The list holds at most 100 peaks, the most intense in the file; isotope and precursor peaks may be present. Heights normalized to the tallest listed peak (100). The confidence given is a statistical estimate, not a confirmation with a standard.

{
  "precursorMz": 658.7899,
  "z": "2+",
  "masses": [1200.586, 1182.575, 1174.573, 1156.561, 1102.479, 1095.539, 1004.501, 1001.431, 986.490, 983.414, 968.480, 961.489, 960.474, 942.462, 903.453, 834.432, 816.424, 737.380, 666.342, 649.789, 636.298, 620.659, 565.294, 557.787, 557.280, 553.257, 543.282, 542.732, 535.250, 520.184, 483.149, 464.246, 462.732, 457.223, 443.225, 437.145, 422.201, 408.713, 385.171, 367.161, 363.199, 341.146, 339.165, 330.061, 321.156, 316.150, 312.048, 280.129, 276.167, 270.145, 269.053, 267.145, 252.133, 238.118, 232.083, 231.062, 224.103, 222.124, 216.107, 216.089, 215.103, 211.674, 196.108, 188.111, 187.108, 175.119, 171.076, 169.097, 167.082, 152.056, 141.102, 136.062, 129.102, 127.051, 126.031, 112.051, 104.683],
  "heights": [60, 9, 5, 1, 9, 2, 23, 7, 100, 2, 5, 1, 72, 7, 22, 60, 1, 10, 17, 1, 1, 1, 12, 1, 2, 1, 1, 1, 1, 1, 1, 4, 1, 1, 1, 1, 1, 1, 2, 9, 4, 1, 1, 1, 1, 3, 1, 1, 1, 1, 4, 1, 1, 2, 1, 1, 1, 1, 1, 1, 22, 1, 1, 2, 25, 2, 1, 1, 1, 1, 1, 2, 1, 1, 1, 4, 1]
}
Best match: DVTS[Phospho]PATTTSTR (prob. 99%)
Modifications: phosphorylation on S4
Elemental formula: C49H86N15O25P
Monoisotopic mass: 1315.5657 Da
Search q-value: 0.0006
From protein: Class II aldolase/adducin N-terminal domain-containing protein (A0A913WXE9)
Residues: 379-390
Measured neutral mass: 1315.565 Da
Stretches of unproven order: D1-V2
Peak annotations: 141.102 PA-CO internal; 169.097 PA internal; 175.119 y1; 187.108 a2; 188.111 a2 M+1; 215.103 b2; 216.107 b2 M+1; 252.133 PAT-H2O internal; 269.053 TS[Phospho] internal; 270.145 PAT internal; 276.167 y2; 316.150 b3; 363.199 y3; 385.171 b4-H3PO4; 408.713 y8-H2O++; 437.145 TS[Phospho]PA internal; 464.246 y4; 483.149 b4; 542.732 y10-H2O++; 553.257 b6-H3PO4; 565.294 y5; 649.789 precursor-H2O++; 666.342 y6; 737.380 y7; 816.424 y8-H2O; 834.432 y8; 903.453 y9-H3PO4; 983.414 y9-H2O; 1001.431 y9; 1004.501 y10-H3PO4; 1102.479 y10

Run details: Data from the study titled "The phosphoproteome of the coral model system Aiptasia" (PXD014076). The sample under study is from Exaiptasia diaphana. Conditions of this sample: material: whole anemones; extract: TiO2 phosphopeptide enrichment after high pH fractionation. Protease for the digest: trypsin. Processing: isotope clusters collapsed and converted to charge 1; other peaks left as measured.